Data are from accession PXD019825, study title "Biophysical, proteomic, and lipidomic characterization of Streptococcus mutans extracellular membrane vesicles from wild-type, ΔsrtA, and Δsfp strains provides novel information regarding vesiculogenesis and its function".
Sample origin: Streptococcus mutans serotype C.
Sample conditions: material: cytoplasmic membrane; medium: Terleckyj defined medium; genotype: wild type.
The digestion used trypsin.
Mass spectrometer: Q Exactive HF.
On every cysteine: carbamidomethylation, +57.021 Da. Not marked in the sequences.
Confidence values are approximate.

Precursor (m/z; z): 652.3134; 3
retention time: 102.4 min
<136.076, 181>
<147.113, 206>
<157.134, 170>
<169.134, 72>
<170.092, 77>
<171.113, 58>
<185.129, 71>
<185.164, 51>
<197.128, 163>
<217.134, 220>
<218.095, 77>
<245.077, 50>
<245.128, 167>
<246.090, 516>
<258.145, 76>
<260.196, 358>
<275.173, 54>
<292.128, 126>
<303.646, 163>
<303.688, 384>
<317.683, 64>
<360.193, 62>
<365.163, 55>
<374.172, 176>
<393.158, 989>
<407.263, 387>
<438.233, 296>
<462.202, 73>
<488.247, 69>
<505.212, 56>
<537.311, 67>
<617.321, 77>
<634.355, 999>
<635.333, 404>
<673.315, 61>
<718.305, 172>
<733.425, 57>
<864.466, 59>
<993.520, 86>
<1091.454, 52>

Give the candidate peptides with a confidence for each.
GDM(ox)GIEVPFEMVPVYQK
Est. probability: 0.99

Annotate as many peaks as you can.
136.076 imm(Y), 147.113 y1, 258.145 y2-17, 275.173 y2, 317.683 y5^2, 360.193 int(PVY), 374.172 int(PFE), 438.233 y3, 488.247 y8-18^2, 505.212 int(PFEM), 537.311 y4, 617.321 y5-17, 634.355 y5, 718.305 b7, 733.425 y6, 864.466 y7, 993.520 y8, 1091.454 b10

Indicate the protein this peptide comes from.
Pyruvate kinase (pyk, A0AAX1K3G1), residues 273 to 289.

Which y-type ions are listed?
y1, y2, y3, y4, y5, y6, y7 and y8.

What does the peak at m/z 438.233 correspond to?
The identity of the m/z 438.233 peak is y3: the last 3 residues (YQK), charge 1+.